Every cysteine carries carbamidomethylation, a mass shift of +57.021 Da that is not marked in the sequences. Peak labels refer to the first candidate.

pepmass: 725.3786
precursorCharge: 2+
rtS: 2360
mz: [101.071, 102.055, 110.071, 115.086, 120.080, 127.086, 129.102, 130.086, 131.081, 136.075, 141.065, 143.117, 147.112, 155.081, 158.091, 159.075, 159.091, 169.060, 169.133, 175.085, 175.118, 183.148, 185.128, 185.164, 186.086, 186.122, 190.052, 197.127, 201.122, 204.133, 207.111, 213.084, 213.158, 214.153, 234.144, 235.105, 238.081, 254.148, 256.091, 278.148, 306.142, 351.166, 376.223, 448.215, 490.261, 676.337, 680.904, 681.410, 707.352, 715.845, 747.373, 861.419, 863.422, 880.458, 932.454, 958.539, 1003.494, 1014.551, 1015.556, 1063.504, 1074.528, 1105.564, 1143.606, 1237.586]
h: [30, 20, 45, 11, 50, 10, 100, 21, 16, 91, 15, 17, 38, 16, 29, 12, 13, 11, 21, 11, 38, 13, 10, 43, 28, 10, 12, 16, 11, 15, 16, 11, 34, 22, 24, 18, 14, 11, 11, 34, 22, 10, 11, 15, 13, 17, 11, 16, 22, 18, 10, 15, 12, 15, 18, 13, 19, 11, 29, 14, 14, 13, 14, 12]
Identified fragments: 101.071: imm. Q, 129.102: y1-H2O, 130.086: y1-NH3, 136.075: imm. Y, 147.112: y1, 159.091: imm. W, 185.164: a2, 213.158: b2, 234.144: y2, 306.142: internal YAA, 376.223: b3, 490.261: y4, 676.337: y5, 747.373: y6, 861.419: y7, 932.454: y8, 1003.494: y9, 1074.528: y10, 1237.586: y11
Best candidate: LVYAAANAWQQSK
Conf.: 99%
Could also be: none found
Modified residues: none; Chemical formula: C66H100N18O19; Calculated mass: 1448.7412 Da; Precursor mass error: +1.0 ppm; Matched intensity: 41%; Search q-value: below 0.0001; Protein match: PPM-type phosphatase domain-containing protein (PTTT1_LOCUS13251, A0A8J9X4X1); Location: 438-450; Taxon: Phaeodactylum tricornutum; Measured neutral mass: 1448.743 Da; Stretches of unproven order: L1-V2

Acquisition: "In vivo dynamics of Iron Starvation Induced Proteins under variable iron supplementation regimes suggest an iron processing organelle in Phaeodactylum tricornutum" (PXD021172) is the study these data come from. The sample originates from Phaeodactylum tricornutum. Recorded for this sample: material: cells. The proteins underwent trypsin digestion. Instrument = Q Exactive Plus.